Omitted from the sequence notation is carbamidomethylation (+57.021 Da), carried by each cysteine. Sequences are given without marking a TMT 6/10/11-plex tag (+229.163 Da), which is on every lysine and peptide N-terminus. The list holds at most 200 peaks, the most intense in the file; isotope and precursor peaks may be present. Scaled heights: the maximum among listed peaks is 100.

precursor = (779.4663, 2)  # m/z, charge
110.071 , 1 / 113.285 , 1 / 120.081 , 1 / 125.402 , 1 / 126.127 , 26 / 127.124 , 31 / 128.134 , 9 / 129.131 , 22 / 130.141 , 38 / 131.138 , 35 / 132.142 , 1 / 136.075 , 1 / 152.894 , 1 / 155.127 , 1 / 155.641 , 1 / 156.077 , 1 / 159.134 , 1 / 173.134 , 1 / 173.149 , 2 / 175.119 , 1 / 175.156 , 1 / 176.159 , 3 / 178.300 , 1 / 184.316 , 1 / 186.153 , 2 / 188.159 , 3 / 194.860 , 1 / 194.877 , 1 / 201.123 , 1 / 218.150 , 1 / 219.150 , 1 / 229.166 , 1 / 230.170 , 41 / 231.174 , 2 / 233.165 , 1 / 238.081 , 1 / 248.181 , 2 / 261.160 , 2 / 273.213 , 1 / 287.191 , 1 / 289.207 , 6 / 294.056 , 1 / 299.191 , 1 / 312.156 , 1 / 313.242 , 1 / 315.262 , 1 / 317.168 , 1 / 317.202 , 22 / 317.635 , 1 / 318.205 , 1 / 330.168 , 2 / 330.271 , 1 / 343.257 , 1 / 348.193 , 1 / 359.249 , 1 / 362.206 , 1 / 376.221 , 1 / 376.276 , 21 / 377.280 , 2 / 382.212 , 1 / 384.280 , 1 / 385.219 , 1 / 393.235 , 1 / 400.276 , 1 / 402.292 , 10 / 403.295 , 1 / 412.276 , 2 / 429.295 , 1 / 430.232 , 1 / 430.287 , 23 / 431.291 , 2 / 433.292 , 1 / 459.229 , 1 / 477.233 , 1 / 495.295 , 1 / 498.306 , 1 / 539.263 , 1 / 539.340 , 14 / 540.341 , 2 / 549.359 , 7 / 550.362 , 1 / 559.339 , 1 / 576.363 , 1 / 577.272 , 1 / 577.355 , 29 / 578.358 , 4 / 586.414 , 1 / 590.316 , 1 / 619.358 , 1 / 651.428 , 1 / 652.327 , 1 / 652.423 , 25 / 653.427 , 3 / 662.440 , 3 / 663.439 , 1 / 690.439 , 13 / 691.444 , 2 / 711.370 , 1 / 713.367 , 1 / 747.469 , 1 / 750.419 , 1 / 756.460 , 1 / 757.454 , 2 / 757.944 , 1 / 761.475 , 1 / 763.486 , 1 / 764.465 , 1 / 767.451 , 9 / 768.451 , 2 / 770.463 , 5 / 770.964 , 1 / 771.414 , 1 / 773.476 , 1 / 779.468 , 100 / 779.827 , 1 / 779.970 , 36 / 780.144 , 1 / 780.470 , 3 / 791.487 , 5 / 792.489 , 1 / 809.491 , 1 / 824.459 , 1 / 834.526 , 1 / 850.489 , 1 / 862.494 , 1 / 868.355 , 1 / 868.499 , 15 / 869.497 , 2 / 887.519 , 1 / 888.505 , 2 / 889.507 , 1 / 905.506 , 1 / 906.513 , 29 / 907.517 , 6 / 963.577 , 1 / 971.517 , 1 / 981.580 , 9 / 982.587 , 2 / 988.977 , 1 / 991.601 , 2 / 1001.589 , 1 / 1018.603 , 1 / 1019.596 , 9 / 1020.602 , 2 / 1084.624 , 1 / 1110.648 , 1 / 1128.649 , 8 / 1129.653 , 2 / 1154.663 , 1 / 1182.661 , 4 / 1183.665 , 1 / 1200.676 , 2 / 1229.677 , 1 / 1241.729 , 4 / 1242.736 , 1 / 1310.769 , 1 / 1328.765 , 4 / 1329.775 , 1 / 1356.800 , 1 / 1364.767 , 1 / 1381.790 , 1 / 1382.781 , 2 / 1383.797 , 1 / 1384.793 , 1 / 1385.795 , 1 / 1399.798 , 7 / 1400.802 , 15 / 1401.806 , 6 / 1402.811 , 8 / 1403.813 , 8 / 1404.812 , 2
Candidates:
#1 SLFLTDLYK [99%]
PTMs: only the fixed ones; Molecular formula: C69[13C]8H122N12[15N]2O19; Monoisotopic mass: 1556.9220 Da; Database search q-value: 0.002; Measured neutral mass: 1556.918 Da; Specificity: one end was not made by the enzyme; Stretches of unproven order: none
Identified fragments: F immonium at 120.08; tag reporter at 126.13; tag reporter at 127.12; tag reporter at 128.13; tag reporter at 129.13; tag reporter at 130.14; tag reporter at 131.14; tag reporter 13C at 132.14; Y immonium at 136.08; cleaved tag at 230.17; cleaved tag 13C at 231.17; int(LF-CO) at 233.17; int(LF) at 261.16; a(1) at 289.21; int(LTD-H2O) at 312.16; b(1) at 317.20; b(1) 13C at 318.21; int(LTD) at 330.17; y(1)-NH3 at 359.25; int(FLT) at 362.21; y(1) at 376.28; y(1) 13C at 377.28; a(2) at 402.29; a(2) 13C at 403.30; b(2)-H2O at 412.28; b(2) at 430.29; b(2) 13C at 431.29; int(FLTD) at 477.23; y(2) at 539.34; y(2) 13C at 540.34; a(3) at 549.36; a(3) 13C at 550.36; b(3)-H2O at 559.34; b(3) at 577.36; b(3) 13C at 578.36; y(3) at 652.42; y(3) 13C at 653.43; a(4) at 662.44; a(4) 13C at 663.44; b(4) at 690.44; b(4) 13C at 691.44; y(4)-NH3 at 750.42; y(4) at 767.45; y(4) 13C at 768.45; prec-H2O 2+ at 770.46; prec-H2O 2+ 13C at 770.96; b(5)-H2O at 773.48; prec 2+ at 779.47; prec 2+ 13C at 779.97; prec 2+ 13C2 at 780.47; b(5) at 791.49; b(5) 13C at 792.49; y(5)-H2O at 850.49; y(5) at 868.50; y(5) 13C at 869.50; b(6)-H2O at 888.51; b(6)-H2O 13C at 889.51; b(6) at 906.51; b(6) 13C at 907.52; y(6)-H2O at 963.58; y(6) at 981.58; y(6) 13C at 982.59; a(7) at 991.60; b(7)-H2O at 1001.59; b(7) at 1019.60; b(7) 13C at 1020.60; y(7)-H2O at 1110.65; y(7) at 1128.65; y(7) 13C at 1129.65; a(8) at 1154.66; b(8) at 1182.66; b(8) 13C at 1183.67; y(8) at 1241.73; y(8) 13C at 1242.74

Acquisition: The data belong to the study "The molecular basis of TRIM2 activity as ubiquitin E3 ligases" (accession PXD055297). Organisms in this study: Homo sapiens and Mus musculus. Recorded for this sample: method: TMT isobaric labelling, high pH reversed-phase fractionation, nanoLC-MS/MS DDA; fraction: fraction 7. Proteolysis: trypsin. Spectra were acquired by HCD fragmentation.